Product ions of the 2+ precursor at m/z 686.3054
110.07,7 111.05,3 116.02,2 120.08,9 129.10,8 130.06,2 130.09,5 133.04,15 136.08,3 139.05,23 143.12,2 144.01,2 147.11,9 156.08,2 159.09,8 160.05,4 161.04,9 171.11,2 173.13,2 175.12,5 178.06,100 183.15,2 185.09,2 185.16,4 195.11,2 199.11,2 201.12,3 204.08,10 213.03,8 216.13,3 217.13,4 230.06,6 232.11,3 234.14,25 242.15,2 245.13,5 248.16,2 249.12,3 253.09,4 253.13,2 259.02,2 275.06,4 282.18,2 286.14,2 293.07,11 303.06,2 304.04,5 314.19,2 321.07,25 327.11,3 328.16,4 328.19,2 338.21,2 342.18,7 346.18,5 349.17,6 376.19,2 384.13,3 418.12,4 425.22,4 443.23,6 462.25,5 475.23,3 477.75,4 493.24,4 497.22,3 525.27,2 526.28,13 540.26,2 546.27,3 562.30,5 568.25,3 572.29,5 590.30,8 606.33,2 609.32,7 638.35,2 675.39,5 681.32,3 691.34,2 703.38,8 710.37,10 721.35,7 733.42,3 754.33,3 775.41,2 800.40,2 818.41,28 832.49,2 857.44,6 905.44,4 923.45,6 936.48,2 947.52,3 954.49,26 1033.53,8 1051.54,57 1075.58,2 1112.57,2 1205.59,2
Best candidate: C[Carbamidomethyl]C[Carbamidomethyl]PPFTFLN[Deamidated]SK (0.99)
Monoisotopic mass: 1370.5999 Da; Mass error: -2.7 ppm; Share of listed intensity explained: 46%; Protein: Myelin-associated oligodendrocyte basic protein (MOBP, Q13875); Protein's organism: Homo sapiens; Neutral mass: 1370.596 Da; Residues the ladder does not order: none
Explained peaks: 1051.54: y9 | 954.49: y8 | 321.07: b2 | 234.14: y2 | 133.04: a1 | 526.28: y9^2+ | 293.07: a2 | 710.37: y6 | 120.08: F immonium | 147.11: y1 | 590.30: int PPFTF | 703.38: int PPFTFL | 1033.53: y9-H2O | 129.10: y1-H2O | 609.32: y5 | 342.18: int PPF | 721.35: int PFTFLN[Deamidated] | 349.17: y3 | 857.44: y7 | 443.23: int PPFT | 462.25: y4 | 346.18: int PFT | 130.09: y1-NH3 | 418.12: b3 | 493.24: int PFTF | 328.16: int PFT-H2O | 477.75: y8^2+ | 216.13: y2-H2O | 936.48: y8-H2O | 606.33: int PFTFL | 303.06: b2-H2O | 376.19: int FLN[Deamidated]

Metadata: The sample derives from Homo sapiens. Sample conditions: clinical group: histologically normal; time: adult; material: frontal cortex; extract: basic reversed-phase peptide fractionation; method: basic reversed-phase fractionation, LTQ Orbitrap Elite; fraction: 18. Fragmentation was carried out by HCD.